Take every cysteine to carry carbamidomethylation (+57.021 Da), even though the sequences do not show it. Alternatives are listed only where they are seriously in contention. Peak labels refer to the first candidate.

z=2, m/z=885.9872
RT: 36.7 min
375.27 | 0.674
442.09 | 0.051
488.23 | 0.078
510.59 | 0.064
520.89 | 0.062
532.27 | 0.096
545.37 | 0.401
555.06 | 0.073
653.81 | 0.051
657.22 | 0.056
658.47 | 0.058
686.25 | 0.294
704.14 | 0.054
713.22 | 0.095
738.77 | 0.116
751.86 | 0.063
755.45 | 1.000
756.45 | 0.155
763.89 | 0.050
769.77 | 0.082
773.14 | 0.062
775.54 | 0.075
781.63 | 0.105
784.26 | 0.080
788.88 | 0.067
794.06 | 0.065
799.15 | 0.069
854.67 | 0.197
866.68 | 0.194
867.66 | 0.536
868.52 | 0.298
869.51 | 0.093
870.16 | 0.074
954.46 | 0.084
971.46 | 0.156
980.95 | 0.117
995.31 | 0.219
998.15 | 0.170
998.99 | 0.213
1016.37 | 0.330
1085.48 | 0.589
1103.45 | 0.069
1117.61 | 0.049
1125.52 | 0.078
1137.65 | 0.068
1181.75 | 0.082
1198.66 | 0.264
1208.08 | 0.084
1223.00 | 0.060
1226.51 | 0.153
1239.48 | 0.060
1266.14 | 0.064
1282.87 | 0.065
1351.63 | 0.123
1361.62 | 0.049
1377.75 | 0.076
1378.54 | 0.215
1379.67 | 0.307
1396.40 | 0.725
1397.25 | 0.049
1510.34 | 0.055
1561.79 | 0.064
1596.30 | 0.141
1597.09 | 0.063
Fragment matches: y3 +TVR at 375.27 | y4 +I at 488.23 | y5 +G at 545.37 | y7 +PI at 755.45 | y10 +SNE at 1085.48 | y11 +L at 1198.66 | y15^2 at 794.06 | b7 at 686.25 | b8 +S at 773.14 | b10 +NE at 1016.37 | b12 +PI at 1226.51 | b14 +GI at 1396.40 | b6-18 at 555.06 | b14-18 at 1378.54 | b14-17 at 1379.67 | y7 M+1 at 756.45 | b14 M+1 at 1397.25
Proposed sequence: AISSDVLSNEPIGITVR, high, 99%
Modifications: none
Elemental formula: C76H131N21O27
Monoisotopic mass: 1769.9523 Da
Share of listed intensity explained: 53%
Backbone bonds with an ion: 8 of 16
Protein: ABC transporter substrate-binding protein (fliY_2, A0A1F2PE29)
Location: 211-227
Measured neutral mass: 1769.960 Da
Order not shown by the fragments: A1-I2, S3-V6, N9-E10, P11-I12, T15-R17

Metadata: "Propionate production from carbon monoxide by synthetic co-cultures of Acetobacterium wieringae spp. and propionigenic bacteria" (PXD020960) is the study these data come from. The study's record names Acetobacterium wieringae and Anaerotignum neopropionicum DSM 3847. Experimental condition: strain: Acetobacterium wieringae strain JM + Anaerotignum neopropionicum DSM 3847; material: cell pellet; treatment: carbon monoxide with 20 mM acetate; medium: basal medium with 1 mM formate, 0.1 g/L yeast extract, 20 mM acetate, CO/N2/CO2 (50:30:20) headspace; time: day 15; extract: SDS lysate, in-gel trypsin digest; fraction: gel slice 3. The proteins underwent trypsin digestion. Setup: LTQ Orbitrap, CID. Low-resolution MS/MS; allow 0.5 m/z on fragment masses.